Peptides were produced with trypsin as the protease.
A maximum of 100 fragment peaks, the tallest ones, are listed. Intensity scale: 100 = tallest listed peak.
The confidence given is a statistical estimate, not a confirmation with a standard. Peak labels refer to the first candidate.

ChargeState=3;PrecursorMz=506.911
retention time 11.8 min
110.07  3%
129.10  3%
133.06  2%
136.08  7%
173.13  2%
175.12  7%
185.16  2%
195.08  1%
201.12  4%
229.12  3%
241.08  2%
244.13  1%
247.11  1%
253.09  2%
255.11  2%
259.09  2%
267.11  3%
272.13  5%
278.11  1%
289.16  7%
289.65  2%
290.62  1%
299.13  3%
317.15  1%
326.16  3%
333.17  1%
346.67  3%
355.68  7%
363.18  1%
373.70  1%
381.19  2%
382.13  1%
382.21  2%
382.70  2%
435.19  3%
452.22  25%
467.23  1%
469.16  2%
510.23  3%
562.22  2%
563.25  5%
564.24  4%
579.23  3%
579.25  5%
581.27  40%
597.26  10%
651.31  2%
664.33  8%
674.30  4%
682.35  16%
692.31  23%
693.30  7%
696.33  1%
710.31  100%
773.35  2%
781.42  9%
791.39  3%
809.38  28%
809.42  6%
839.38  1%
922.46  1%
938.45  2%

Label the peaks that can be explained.
175.12	y1 +R
289.16	y2 +N
452.22	y3 +Y
581.27	y4 +E
710.31	y5 +E
809.38	y6 +V
922.46	y7 +L
244.13	b2 +KD
381.19	b3 +H
510.23	b4 +E
597.26	b5 +S
299.13	b5^2
355.68	b6^2 +L
809.42	b7 +V
938.45	b8 +E
272.13	y2-NH3
435.19	y3-NH3
563.25	y4-H2O
564.24	y4-NH3
363.18	b3-H2O
247.11	b4-NH3^2
579.25	b5-H2O
290.62	b5-NH3^2
346.67	b6-H2O^2
781.42	a7
173.13	SL-CO internal
201.12	SL internal
229.12	VE internal
241.08	EE-H2O internal
253.09	DH internal
259.09	EE internal
267.11	HE internal
278.11	YN internal
382.13	DHE internal
467.23	HESL internal
469.16	DHES internal
110.07	Imm-H
136.08	Imm-Y

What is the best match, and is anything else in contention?
KDHESLVEEYNR
P(correct): 99%